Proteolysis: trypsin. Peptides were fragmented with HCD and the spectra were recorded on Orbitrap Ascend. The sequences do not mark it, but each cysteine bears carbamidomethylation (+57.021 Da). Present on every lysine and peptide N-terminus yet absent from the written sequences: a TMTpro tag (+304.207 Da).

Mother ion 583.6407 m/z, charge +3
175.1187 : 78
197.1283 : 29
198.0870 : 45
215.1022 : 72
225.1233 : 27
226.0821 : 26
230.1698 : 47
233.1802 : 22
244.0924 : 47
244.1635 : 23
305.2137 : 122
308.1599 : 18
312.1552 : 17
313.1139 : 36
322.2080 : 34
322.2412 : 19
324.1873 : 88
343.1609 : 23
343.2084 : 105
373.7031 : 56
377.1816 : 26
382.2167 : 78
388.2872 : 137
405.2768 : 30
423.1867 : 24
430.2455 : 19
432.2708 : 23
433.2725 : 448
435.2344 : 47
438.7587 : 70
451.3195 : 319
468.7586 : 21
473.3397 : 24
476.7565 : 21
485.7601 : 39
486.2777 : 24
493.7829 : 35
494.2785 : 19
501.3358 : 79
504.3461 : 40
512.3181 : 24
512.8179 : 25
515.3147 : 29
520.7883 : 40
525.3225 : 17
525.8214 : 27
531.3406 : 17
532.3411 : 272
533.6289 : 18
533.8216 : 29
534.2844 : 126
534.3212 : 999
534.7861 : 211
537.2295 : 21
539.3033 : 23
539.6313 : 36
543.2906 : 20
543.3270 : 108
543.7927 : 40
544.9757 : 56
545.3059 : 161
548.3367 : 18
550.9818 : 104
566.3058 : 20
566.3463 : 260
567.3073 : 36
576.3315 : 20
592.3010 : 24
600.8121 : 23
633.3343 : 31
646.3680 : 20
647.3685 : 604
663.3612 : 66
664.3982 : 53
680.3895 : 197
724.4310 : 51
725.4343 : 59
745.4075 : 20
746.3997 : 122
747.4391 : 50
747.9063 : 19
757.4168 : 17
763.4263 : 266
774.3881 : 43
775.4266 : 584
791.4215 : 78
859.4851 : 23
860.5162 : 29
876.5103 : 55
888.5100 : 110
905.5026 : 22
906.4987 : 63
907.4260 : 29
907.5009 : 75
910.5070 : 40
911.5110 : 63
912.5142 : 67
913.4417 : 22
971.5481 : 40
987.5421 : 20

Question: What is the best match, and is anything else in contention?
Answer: QVDQLT[Phospho]NDK
Reliability: confident, 99%

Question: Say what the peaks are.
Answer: 215.1022 is int VD; 244.0924 is int DQ; 305.2137 is tag ion; 343.1609 is int VDQ; 382.2167 is y4-H3PO4++; 405.2768 is a1; 433.2725 is b1; 438.7587 is y5-H3PO4++; 451.3195 is y1; 504.3461 is a2; 515.3147 is b2-NH3; 532.3411 is b2; 548.3367 is y2-H2O; 550.9818 is parent-H3PO4+++; 566.3463 is y2; 647.3685 is b3; 663.3612 is y3-NH3; 680.3895 is y3; 757.4168 is b4-H2O; 763.4263 is y4-H3PO4; 775.4266 is b4; 860.5162 is a5; 876.5103 is y5-H3PO4; 888.5100 is b5; 971.5481 is b6-H3PO4

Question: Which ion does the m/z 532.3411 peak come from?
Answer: That peak, m/z 532.3411, is b2: the first 2 residues (QV), charge 1+.

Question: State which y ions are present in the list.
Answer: y1, y2 and y3.

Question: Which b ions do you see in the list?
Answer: b1, b2, b3, b4 and b5.

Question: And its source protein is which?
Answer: Vimentin (VIM, P08670), residues 160 to 168.